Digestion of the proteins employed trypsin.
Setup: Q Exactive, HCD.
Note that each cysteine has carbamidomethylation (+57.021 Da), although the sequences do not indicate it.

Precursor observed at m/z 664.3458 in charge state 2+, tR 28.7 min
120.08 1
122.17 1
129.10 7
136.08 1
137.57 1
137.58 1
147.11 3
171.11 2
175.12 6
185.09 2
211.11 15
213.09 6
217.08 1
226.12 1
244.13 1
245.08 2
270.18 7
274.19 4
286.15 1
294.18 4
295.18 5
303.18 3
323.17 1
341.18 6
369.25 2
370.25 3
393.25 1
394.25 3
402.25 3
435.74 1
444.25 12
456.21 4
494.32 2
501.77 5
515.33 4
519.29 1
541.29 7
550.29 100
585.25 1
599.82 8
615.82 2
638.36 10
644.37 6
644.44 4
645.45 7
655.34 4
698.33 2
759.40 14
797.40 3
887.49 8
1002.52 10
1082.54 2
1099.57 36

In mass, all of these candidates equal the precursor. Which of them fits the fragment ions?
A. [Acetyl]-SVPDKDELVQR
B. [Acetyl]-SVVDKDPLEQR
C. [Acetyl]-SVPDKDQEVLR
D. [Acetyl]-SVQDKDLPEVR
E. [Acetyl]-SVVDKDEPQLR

[Acetyl]-SVPDKDELVQR, option A. Compare the matched b and y ions: 13 for A, 5 for B, 10 for C, 5 for D and 4 for E.

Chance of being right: 99%
Peak annotations:
ion	m/z
y1	175.12
y2	303.18
y3	402.25
y4	515.33
y5	644.37
y6	759.40
y7	887.49
y7++	444.25
y8	1002.52
y8++	501.77
y9	1099.57
y9++	550.29
y10++	599.82
y2-NH3	286.15
y7-NH3++	435.74
y9-H2O++	541.29
b2-H2O	211.11
precursor-H2O++	655.34
internal PD-CO	185.09
internal PD	213.09
internal DE-CO	217.08
internal DK	244.13
internal DE	245.08
internal PDK	341.18
internal PDKD	456.21
internal PDKDE	585.25
internal PDKDEL	698.33